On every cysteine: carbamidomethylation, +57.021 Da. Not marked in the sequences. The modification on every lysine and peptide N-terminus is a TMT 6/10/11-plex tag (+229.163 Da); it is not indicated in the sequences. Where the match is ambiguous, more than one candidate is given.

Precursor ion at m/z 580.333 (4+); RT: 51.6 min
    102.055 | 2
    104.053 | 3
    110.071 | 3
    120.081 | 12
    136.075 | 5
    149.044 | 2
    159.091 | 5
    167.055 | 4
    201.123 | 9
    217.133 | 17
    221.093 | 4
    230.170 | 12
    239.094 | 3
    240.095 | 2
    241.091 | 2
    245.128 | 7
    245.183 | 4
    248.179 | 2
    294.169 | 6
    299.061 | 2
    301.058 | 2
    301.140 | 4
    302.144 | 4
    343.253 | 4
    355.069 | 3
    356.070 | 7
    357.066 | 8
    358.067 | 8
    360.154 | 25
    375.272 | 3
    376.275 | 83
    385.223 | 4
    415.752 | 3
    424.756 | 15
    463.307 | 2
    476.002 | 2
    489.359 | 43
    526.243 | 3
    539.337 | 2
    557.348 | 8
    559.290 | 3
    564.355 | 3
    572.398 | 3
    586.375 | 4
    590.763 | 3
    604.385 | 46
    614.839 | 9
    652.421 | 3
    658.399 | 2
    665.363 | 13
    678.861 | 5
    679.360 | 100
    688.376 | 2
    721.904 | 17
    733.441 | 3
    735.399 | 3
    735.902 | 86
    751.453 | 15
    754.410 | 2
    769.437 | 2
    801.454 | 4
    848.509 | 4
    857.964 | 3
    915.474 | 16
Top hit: LVDTLDRGEELPFDLK
Estimated confidence: 0.99
Chemical formula: C99[13C]8H174N22[15N]2O32 | Monoisotopic mass: 2317.2935 Da | Matched intensity: 76% | Bond coverage: 10 of 15 | Taxon: Oceanidesulfovibrio marinus | Precursor neutral mass: 2317.303 Da | Residues whose order the peaks leave open: V2-D3, L5-E9
Assignments: immonium E 102.055 | immonium F 120.081 | internal-PF-CO 217.133 | cleaved tag 230.170 | internal-PF 245.128 | y2++ 245.183 | b1+ 343.253 | internal-PFD 360.154 | y1+ 376.275 | y5-H2O++ 415.752 | y5++ 424.756 | y2+ 489.359 | b3-H2O+ 539.337 | b3+ 557.348 | y3-H2O+ 586.375 | y3+ 604.385 | b9++ 614.839 | b4+ 658.399 | b10++ 679.360 | y4-H2O+ 733.441 | b11++ 735.902 | y4+ 751.453 | y5+ 848.509 | b13++ 857.964 | b14++ 915.474

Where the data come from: The biological material was derived from Oceanidesulfovibrio marinus. Protein cleavage by trypsin. For these measurements the instrument was Q Exactive Plus and fragmentation was done by HCD.